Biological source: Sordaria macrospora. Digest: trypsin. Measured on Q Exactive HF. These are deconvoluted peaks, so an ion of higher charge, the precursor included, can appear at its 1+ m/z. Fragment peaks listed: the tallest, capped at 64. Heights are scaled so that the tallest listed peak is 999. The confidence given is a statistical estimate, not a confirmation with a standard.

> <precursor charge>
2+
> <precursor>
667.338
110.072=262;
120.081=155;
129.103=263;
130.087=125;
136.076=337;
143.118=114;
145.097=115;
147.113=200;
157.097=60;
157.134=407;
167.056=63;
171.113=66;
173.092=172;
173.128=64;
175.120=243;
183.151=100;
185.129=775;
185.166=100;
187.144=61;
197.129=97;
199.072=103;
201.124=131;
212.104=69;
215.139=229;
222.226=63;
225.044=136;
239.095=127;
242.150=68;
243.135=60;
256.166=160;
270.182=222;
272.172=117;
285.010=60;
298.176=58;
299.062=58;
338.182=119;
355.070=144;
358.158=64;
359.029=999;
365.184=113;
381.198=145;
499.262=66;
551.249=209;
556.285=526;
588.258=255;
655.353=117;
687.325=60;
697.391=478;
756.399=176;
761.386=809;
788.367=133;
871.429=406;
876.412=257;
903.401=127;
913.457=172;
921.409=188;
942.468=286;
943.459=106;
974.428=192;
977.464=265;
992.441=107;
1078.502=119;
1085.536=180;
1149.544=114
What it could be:
1) LAATTDPLGEAM(ox)K (confident)
Modified residues: oxidation on M12 | Formula: C56H96N14O21S | Theoretical neutral mass: 1332.6595 Da | Share of listed intensity explained: 37% | Bonds covered: 8 of 12 | Neutral mass: 1332.661 Da | Stretches of unproven order: L1-A2, P7-L8, G9-E10, A11-M12
Fragment assignments:
129.10: y1-H2O
130.09: y1-NH3
147.11: y1
157.13: a2
185.13: b2
256.17: b3
365.18: y3
381.20: y7++
551.25: y5
697.39: y7-CH4SO
761.39: y7
876.41: y8
913.46: y9-CH4SO
977.46: y9
1078.50: y10
1149.54: y11